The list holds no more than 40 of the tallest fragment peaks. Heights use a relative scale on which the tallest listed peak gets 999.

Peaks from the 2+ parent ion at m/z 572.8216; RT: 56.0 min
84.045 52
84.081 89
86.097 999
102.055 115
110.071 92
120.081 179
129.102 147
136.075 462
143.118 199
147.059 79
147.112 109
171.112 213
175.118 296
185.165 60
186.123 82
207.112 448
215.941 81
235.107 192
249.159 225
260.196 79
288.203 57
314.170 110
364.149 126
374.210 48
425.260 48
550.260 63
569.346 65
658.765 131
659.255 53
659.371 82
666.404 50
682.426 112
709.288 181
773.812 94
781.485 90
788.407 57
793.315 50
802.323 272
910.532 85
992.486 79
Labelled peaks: none made
Rank 1: none found

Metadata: The proteins underwent trypsin digestion. Mass spectrometer Q Exactive HF-X, fragmentation HCD.